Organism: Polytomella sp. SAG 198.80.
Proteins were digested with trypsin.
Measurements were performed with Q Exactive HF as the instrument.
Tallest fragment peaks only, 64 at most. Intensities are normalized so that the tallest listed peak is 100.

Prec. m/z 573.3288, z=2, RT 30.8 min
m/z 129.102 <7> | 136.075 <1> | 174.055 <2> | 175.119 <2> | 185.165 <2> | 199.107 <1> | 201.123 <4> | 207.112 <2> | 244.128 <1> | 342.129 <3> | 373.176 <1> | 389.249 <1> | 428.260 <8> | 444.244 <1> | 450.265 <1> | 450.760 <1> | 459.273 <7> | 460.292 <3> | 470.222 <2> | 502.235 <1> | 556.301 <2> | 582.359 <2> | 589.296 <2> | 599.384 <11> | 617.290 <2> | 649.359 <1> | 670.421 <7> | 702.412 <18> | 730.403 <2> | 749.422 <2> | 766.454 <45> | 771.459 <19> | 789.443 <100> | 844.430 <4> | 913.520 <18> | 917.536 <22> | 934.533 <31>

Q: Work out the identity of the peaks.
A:
m/z 175.119: y1
m/z 389.249: y3
m/z 460.292: y4
m/z 702.412: y6
m/z 789.443: y7
m/z 917.536: y8
m/z 459.273: y8^2+
m/z 444.244: b4
m/z 450.265: y8-18^2+
m/z 450.760: y8-17^2+
m/z 201.123: a2

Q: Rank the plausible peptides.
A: DLKSELATLR (prob. 0.99)

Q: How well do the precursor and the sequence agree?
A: The calculated m/z is 573.3299, so the error is -1.9 ppm.

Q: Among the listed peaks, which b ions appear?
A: b4.

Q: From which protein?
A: 60S ribosomal protein L35 (PPAR00522_LOCUS30, A0A7S0ULP4, Polytomella parva), residues 43 to 52.

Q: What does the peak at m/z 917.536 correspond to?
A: Peak at m/z 917.536, assigned y8: the last 8 residues (KSELATLR), charge 1+.